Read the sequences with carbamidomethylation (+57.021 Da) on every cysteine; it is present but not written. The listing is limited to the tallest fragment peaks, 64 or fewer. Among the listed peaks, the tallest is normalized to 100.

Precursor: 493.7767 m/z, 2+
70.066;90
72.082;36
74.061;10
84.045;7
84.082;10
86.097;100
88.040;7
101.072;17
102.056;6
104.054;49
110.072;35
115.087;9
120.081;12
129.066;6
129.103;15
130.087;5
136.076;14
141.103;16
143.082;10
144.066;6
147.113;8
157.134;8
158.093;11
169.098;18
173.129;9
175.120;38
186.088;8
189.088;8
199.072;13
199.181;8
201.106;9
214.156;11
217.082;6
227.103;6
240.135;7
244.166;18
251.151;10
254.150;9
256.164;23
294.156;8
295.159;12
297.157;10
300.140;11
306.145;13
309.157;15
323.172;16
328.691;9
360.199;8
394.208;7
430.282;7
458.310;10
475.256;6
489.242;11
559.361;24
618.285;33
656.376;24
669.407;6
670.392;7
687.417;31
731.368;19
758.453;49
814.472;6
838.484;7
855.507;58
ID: MPAQTAIVR (99%)
Modified residues: none | Calculated monoisotopic mass: 985.5379 Da | Precursor mass error: +1.0 ppm | Intensity explained: 56% | Cleavages seen: 6 of 8 | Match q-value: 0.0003 | Protein: aldehyde dehydrogenase (NAD(+)) (gabD3, A0ABY3ZAN2) | Precursor neutral mass: 985.539 Da | Stretches of unproven order: A6-V8
Fragment annotation:
| m/z | ion |
|---|---|
| 175.12 | y1 |
| 458.31 | y4 |
| 559.36 | y5 |
| 687.42 | y6 |
| 758.45 | y7 |
| 855.51 | y8 |
| 300.14 | b3 |
| 158.09 | y1-NH3 |
| 669.41 | y6-H2O |
| 670.39 | y6-NH3 |
| 838.48 | y8-NH3 |
| 201.11 | a2 |
| 141.10 | PA-CO internal |
| 169.10 | PA internal |
| 297.16 | PAQ internal |
| 70.07 | Imm-P |
| 72.08 | Imm-V |
| 74.06 | Imm-T |
| 84.05 | Imm-Q-NH3 |
| 86.10 | Imm-L/I |
| 101.07 | Imm-Q |
| 104.05 | Imm-M |

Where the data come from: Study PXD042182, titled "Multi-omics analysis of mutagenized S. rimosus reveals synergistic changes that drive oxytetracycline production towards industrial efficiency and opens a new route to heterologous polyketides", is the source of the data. The sample is from Streptomyces rimosus subsp. rimosus. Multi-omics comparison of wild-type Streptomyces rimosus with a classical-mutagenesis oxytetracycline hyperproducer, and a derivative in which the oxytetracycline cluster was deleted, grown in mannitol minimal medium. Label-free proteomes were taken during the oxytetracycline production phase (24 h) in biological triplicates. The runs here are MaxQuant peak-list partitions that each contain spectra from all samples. Recorded for this sample: material: cells. Protease: trypsin. Mass spectrometer: Q Exactive HF. The peak lists were processed by MaxQuant, which moves fragments of known charge to their 1+ m/z.